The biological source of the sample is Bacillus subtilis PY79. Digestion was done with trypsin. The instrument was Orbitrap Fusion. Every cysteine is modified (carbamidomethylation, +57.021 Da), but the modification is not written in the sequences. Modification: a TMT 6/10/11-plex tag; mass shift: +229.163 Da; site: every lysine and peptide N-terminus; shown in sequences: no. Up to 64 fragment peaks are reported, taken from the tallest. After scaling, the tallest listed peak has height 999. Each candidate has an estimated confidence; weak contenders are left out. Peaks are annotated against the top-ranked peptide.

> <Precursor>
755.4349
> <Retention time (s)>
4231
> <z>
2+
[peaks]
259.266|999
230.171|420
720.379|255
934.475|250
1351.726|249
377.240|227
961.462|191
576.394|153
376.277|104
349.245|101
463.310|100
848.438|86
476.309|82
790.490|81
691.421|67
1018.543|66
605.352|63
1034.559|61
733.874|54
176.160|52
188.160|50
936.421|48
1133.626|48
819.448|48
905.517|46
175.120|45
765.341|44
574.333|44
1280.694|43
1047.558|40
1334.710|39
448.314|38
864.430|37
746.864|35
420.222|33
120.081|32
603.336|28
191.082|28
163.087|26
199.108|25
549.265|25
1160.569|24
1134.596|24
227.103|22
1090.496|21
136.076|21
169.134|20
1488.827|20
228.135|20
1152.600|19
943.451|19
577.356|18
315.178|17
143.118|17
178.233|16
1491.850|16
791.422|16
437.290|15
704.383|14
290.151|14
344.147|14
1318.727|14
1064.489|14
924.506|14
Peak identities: y1 376.277 | y2 463.310 | y3 576.394 | y4 691.421 | y5 790.490 | y6 905.517 | y7 1034.559 | y8 1133.626 | b1 377.240 | b2 476.309 | b3 605.352 | b4 720.379 | b5 819.448 | b6 934.475 | b7 1047.558 | b8 1134.596 | a1 349.245 | a2 448.314 | a3 577.356 | VED internal 344.147 | imm(F) 120.081 | tag ion 230.171
Candidate: FVEDVDLSK
Assignment confidence: 99%
Molecular formula: C63[13C]8H114N12[15N]2O21 | Calculated monoisotopic mass: 1508.8492 Da | Mass error: +4.0 ppm | Bond coverage: 8 of 8 | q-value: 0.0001 | Measured neutral mass: 1508.855 Da | Order not fixed by the main ion series: none